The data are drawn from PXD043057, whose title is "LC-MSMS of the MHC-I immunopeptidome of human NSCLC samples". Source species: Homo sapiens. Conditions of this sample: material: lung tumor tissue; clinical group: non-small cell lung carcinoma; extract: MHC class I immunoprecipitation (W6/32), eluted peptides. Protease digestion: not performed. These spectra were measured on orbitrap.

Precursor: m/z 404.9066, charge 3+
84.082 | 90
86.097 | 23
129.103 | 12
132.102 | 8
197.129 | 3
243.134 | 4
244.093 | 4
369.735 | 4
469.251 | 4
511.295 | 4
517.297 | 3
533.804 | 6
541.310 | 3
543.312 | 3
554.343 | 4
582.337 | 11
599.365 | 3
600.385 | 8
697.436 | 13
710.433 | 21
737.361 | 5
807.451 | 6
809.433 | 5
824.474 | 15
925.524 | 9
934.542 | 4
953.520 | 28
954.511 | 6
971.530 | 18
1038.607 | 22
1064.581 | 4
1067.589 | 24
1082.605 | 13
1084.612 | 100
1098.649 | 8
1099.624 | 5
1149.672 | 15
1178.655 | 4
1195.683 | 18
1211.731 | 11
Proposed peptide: KPRSQIKNEI (confidence 90%)
Molecular formula: C52H93N17O16
Monoisotopic mass: 1211.6986 Da
Error: -0.5 ppm
Matched intensity: 55%
Cleavages seen: 3 of 9
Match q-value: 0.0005
Measured neutral mass: 1211.698 Da
Matched peaks:
84.082 | 90 "immonium K-NH3"
86.097 | 23 "immonium L/I"
129.103 | 12 "?"
132.102 | 8 "y1"
197.129 | 3 "?"
243.134 | 4 "y2-H2O"
244.093 | 4 "?"
369.735 | 4 "?"
469.251 | 4 "int(PRSQ)"
511.295 | 4 "?"
517.297 | 3 "?"
533.804 | 6 "y9-H2O++"
541.310 | 3 "b9++"
543.312 | 3 "?"
554.343 | 4 "?"
582.337 | 11 "int(PRSQI)"
599.365 | 3 "?"
600.385 | 8 "?"
697.436 | 13 "?"
710.433 | 21 "b6"
737.361 | 5 "?"
807.451 | 6 "?"
809.433 | 5 "?"
824.474 | 15 "?"
925.524 | 9 "?"
934.542 | 4 "b8-H2O"
953.520 | 28 "?"
954.511 | 6 "?"
971.530 | 18 "?"
1038.607 | 22 "?"
1064.581 | 4 "b9-NH3"
1067.589 | 24 "y9-NH3"
1082.605 | 13 "?"
1084.612 | 100 "y9"
1098.649 | 8 "?"
1099.624 | 5 "?"
1149.672 | 15 "?"
1178.655 | 4 "?"
1195.683 | 18 "?"
1211.731 | 11 "?"